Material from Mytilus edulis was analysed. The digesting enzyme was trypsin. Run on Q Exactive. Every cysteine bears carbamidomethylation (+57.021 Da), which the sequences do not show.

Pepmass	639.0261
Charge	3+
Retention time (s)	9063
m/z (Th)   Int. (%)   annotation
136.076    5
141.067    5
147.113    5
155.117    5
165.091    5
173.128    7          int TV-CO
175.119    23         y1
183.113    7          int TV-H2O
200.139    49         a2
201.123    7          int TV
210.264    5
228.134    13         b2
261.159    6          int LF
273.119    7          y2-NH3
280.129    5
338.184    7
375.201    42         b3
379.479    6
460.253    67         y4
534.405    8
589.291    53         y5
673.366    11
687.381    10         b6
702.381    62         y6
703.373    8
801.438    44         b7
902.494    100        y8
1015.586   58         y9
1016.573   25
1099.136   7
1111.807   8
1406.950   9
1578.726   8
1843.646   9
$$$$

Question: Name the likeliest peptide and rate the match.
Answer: NLFLAQNVITVIEGLDR
Confidence: secure, 99%
Close rivals: nothing close

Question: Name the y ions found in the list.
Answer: y1, y4, y5, y6, y8 and y9.

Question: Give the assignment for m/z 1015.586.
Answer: Peak m/z 1015.586 -> y9: the last 9 residues (ITVIEGLDR), charge 1+.

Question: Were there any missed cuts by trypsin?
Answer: Missed sites: 0.

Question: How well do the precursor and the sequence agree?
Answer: Since the calculated m/z is 639.0264, the error works out to -0.5 ppm.